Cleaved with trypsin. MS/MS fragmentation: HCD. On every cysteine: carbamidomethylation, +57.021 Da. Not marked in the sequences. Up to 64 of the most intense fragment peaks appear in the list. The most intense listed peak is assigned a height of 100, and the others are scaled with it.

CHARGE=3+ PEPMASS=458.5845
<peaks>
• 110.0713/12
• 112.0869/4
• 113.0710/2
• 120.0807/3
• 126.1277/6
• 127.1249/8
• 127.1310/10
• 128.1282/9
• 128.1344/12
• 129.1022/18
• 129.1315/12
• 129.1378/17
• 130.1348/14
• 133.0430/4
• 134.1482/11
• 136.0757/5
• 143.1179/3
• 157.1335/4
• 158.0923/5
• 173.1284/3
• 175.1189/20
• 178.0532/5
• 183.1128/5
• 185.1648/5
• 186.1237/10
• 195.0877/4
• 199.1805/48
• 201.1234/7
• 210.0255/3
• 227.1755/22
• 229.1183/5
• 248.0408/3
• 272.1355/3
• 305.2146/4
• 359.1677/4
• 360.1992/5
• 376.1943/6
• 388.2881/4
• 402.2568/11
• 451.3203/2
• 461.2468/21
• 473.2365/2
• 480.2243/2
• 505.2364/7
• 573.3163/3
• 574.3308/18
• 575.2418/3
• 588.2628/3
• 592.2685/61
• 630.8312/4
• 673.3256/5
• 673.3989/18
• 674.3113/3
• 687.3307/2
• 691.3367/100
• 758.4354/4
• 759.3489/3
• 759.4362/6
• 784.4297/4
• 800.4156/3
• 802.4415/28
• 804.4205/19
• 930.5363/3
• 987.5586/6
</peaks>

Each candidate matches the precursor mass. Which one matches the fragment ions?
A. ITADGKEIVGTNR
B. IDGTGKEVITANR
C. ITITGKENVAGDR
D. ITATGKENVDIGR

Which one? B, IDGTGKEVITANR. Per candidate, the matched b and y ions number 2 for A, 12 for B, 3 for C and 2 for D.

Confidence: near certain
Fragment annotation: y7+ (802.44), y4+ (461.25), y1+ (175.12), y5+ (574.33), y6+ (673.40), a2+ (201.12), y9+ (987.56), y1-NH3+ (158.09), b2+ (229.12), y3+ (360.20), y12++ (630.83), imm(R-NH3) (112.09), y7-H2O+ (784.43), y2-NH3+ (272.14), y11++ (573.32), y8+ (930.54), b8+ (800.42)